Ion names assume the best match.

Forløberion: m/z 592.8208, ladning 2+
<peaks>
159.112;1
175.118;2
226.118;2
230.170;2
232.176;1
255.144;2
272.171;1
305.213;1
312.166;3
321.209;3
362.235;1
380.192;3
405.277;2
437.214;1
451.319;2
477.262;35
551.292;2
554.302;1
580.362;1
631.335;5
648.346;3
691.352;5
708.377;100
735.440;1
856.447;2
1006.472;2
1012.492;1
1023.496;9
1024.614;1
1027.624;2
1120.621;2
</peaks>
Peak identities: 708.38 -> y7; 477.26 -> b2; 691.35 -> y7-NH3; 631.34 -> b4; 312.17 -> y3-NH3; 380.19 -> int PGPQ; 255.14 -> y2-NH3; 175.12 -> y1; 226.12 -> int PQ; 856.45 -> b6; 554.30 -> y5; 362.24 -> b1; 305.21 -> tag ion; 437.21 -> int PGPQG; 272.17 -> y2
Interpretation: [+304.2071]-GDPGPQGPR [0.99]
PTMs: a TMTpro tag on the N-terminus
Chemical formula: C44[13C]7H82N14[15N]2O16
Error: +0.0 ppm
Intensity explained: 82%
Bonds covered: 6 of 8
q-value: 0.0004

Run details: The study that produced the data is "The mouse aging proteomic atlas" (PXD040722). Species sampled: Mus musculus. The digesting enzyme was trypsin. Acquired on Orbitrap Fusion Lumos.